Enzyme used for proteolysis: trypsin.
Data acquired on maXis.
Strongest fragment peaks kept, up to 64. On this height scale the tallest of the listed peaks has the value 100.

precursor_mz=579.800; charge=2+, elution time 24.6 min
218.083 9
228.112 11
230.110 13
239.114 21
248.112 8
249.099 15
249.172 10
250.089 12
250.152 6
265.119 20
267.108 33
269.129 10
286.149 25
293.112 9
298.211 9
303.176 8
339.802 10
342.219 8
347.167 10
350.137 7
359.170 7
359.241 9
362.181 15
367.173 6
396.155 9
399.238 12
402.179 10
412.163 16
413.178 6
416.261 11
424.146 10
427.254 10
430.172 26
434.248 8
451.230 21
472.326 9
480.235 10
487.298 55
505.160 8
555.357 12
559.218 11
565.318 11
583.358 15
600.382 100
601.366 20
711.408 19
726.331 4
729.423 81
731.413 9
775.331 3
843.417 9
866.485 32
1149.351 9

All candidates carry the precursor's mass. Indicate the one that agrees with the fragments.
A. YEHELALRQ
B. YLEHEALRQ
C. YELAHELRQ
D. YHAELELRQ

Candidate A.

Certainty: very high, 99%
Peak identities: 600.382 -> y5; 729.423 -> y6; 487.298 -> y4; 267.108 -> internal EH; 866.485 -> y7; 430.172 -> b3; 286.149 -> y2-NH3; 451.230 -> internal HELA; 239.114 -> internal EH-CO; 265.119 -> a2; 711.408 -> y6-H2O; 412.163 -> b3-H2O; 583.358 -> y5-NH3; 249.099 -> internal EH-H2O; 399.238 -> y3-NH3; 559.218 -> b4; 416.261 -> y3; 427.254 -> internal ELAL; 402.179 -> a3; 298.211 -> internal LAL; 293.112 -> b2; 303.176 -> y2